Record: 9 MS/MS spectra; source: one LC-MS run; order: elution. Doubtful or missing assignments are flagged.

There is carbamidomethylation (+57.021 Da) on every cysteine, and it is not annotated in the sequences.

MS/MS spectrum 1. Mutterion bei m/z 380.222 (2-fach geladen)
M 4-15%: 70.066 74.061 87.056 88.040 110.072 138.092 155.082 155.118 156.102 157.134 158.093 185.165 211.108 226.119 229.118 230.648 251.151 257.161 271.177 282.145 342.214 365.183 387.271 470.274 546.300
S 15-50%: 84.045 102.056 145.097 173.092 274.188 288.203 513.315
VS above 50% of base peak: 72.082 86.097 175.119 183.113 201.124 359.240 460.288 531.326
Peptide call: EVATAIR
How sure: strong
Calculated mass: 758.4287 Da | Matched intensity: 74% | Bonds covered: 5 of 6
Ions assigned:
72.082 imm. V
74.061 imm. T
84.045 imm. E-18
86.097 imm. L/I
102.056 a(1)
145.097 internal-AT-28
155.082 internal-AT-18
158.093 y(1)-17
173.092 internal-AT
175.119 y(1)
201.124 a(2)
211.108 b(2)-18
229.118 b(2)
230.648 y(4)(2+)
257.161 y(5)-18(2+)
271.177 y(2)-17
282.145 b(3)-18
288.203 y(2)
342.214 y(3)-17
359.240 y(3)
460.288 y(4)
513.315 y(5)-18
531.326 y(5)

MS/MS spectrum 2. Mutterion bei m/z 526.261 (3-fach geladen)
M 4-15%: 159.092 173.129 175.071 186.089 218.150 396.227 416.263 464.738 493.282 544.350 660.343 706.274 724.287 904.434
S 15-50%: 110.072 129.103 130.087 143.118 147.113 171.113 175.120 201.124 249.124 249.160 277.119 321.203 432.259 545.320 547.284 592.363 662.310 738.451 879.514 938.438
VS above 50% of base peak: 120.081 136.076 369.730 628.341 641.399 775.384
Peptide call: no confident match

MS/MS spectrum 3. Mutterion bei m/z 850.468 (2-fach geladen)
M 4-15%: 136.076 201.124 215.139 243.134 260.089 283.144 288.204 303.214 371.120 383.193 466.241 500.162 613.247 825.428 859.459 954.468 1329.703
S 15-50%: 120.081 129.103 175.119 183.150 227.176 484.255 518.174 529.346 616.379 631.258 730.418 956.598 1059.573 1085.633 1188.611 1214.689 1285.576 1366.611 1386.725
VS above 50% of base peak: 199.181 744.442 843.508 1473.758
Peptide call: unassigned

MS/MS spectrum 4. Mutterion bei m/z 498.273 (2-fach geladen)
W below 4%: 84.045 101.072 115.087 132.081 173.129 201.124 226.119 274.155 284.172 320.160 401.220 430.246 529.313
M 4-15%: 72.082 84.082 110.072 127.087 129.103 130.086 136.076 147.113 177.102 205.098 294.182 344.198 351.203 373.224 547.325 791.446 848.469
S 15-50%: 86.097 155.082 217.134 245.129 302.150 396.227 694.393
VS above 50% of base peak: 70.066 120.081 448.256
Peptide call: FGPFVPGFK
How sure: very strong
Calculated mass: 994.5276 Da | Matched intensity: 89% | Bonds covered: 8 of 8
Ions assigned:
70.066 imm. P
72.082 imm. V
84.082 imm. K-17
120.081 imm. F
127.087 internal-GP-28
129.103 y(1)-18
130.086 y(1)-17
147.113 y(1)
155.082 internal-GP
177.102 a(2)
205.098 b(2)
217.134 internal-PF-28
245.129 internal-PF
274.155 a(3)
294.182 y(2)
302.150 b(3)
344.198 internal-PFV
351.203 y(3)
396.227 y(7)(2+)
401.220 internal-GPFV
430.246 y(4)-18
448.256 y(4)
547.325 y(5)
694.393 y(6)
791.446 y(7)
848.469 y(8)

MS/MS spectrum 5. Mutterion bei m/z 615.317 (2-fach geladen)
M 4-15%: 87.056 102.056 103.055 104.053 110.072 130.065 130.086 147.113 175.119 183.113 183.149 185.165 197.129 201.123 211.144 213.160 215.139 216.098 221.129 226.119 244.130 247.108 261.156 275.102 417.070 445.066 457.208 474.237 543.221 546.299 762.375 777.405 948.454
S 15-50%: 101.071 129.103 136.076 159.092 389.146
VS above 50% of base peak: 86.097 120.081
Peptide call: no peptide assigned

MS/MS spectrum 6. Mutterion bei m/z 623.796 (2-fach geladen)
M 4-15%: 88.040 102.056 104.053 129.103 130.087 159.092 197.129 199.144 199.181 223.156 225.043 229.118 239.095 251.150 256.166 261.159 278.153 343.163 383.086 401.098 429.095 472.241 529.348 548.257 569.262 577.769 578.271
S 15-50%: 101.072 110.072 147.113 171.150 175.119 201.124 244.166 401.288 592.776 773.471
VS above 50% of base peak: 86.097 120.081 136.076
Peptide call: unknown

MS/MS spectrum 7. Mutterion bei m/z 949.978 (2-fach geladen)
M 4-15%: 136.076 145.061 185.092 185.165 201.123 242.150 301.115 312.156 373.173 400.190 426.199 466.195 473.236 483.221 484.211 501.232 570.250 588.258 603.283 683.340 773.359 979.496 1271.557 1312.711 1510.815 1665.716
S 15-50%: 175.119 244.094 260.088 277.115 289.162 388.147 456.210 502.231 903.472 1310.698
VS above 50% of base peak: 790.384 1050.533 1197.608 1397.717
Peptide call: no reliable match

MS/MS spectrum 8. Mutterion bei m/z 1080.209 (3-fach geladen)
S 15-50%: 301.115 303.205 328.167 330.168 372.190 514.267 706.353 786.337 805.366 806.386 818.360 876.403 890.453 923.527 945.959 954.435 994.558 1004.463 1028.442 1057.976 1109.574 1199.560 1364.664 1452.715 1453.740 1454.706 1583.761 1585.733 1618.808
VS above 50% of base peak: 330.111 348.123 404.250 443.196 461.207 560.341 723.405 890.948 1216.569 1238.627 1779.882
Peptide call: unidentified

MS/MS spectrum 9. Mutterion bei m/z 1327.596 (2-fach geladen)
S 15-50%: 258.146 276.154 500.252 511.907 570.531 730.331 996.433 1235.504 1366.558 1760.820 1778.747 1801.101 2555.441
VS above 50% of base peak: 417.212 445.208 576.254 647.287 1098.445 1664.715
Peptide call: no peptide assigned

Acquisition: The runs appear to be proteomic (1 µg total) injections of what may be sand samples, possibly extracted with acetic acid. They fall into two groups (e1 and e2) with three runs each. The digesting enzyme was trypsin. Fragmented using HCD.